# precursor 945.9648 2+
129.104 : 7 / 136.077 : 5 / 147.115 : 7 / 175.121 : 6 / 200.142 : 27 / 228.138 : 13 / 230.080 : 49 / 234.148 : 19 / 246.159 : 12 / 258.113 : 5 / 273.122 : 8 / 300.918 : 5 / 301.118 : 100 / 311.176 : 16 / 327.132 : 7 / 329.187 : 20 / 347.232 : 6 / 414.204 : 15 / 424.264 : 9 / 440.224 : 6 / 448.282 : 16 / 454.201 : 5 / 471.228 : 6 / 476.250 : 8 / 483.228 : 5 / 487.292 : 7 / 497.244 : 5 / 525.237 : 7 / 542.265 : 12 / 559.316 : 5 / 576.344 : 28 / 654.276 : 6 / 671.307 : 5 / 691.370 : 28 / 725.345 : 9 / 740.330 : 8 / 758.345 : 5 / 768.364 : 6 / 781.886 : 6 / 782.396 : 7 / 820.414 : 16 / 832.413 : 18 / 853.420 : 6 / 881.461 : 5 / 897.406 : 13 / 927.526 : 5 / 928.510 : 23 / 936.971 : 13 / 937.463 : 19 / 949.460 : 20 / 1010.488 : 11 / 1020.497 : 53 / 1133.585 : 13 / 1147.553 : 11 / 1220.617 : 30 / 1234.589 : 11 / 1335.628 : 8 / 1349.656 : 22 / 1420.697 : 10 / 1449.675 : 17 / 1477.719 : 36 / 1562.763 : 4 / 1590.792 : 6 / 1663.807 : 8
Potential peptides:
1. NDALGAESIAEEN[+0.9840]QTLSK - 98%
Calculated mass: 1889.8854 Da; Precursor mass error: +15.7 ppm; Backbone bonds with an ion: 16 of 17; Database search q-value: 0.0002; Precursor neutral mass: 1889.915 Da
Labelled peaks:
- 301.118: b3
- 1020.497: y9
- 230.080: b2
- 1477.719: y14
- 1220.617: y11
- 576.344: y5
- 691.370: y6
- 1349.656: y12
- 949.460: y8
- 234.148: y2
- 820.414: y7
- 448.282: y4
- 414.204: b4
- 1133.585: y10
- 542.265: b6
- 1420.697: y13
- 740.330: b8-H2O
- 273.122: a3
- 525.237: b6-NH3
- 147.115: y1
- 129.104: y1-H2O
- 347.232: y3
- 853.420: b9-H2O
- 1590.792: y15
- 654.276: b7-NH3
- 471.228: b5
- 454.201: b5-NH3
- 671.307: b7
- 758.345: b8
- 559.316: y5-NH3
- 258.113: internal GAE

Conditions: Sample conditions: material: bacterial cells; medium: meat simulation medium; time: exponential growth phase. Digestion: trypsin. Spectra were recorded on Q Exactive HF-X using HCD fragmentation.